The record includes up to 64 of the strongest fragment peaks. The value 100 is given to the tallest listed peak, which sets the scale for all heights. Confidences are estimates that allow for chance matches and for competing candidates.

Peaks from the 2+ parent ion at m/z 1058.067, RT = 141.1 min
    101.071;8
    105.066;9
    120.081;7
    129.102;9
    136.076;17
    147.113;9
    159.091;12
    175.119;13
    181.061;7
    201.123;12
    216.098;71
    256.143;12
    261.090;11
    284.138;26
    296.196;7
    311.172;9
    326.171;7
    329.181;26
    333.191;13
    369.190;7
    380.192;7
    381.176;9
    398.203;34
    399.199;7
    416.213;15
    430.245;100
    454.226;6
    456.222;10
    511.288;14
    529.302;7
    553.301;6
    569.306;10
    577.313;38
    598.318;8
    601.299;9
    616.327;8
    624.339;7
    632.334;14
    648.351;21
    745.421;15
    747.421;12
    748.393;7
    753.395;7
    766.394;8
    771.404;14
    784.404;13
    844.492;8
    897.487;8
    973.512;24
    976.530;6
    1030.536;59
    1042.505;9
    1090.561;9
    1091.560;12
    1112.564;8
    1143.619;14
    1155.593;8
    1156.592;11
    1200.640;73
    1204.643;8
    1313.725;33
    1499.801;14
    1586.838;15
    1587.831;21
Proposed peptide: SQLSLSWLGLGPEVAFPWK (confidence 0.99)
Modified residues: none
Calculated mass: 2114.1201 Da
Intensity explained: 73%
From protein: Leukotriene-B4 omega-hydroxylase 3 (Cyp4f14, Q9EP75)
Location: 2-20
Precursor neutral mass: 2114.119 Da
Order not fixed by the main ion series: S1-Q2, P12-E13
Assignments: y3 at 430.245 | y11 at 1200.640 | b2 at 216.098 | y9 at 1030.536 | y4 at 577.313 | b4-H2O at 398.203 | y12 at 1313.725 | b3 at 329.181 | int PW at 284.138 | y8 at 973.512 | y14 M+1 at 1587.831 | y5 at 648.351 | y14 at 1586.838 | b4 at 416.213 | b5-H2O at 511.288 | y13 at 1499.801 | y10 at 1143.619 | b7-H2O at 784.404 | y2 at 333.191 | int PW-CO at 256.143 | imm(W) at 159.091 | int LS at 201.123 | y6 at 747.421 | b3-H2O at 311.172 | y1 at 147.113 | y1-H2O at 129.102 | b6 at 616.327 | b6-H2O at 598.318 | imm(Q) at 101.071 | b8-H2O at 897.487 | int PEV at 326.171 | imm(F) at 120.081 | b5 at 529.302
Looks chimeric with: KLQDEIDEALPNKAPPTYDTVMEMEYLDMVLNETLR, 4+, precursor 1057.02. Ions: y1 at 175.119 | y5 at 632.334 | y6 at 745.421 | y7 at 844.492 | b9 at 1042.505 | y9 at 1090.561 | b10 at 1155.593

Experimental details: organism=Mus musculus. Recorded for this sample: genotype: wild type; material: intestine; extract: integral membrane fraction (carbonate-extracted); time: adult. The digesting enzyme was trypsin.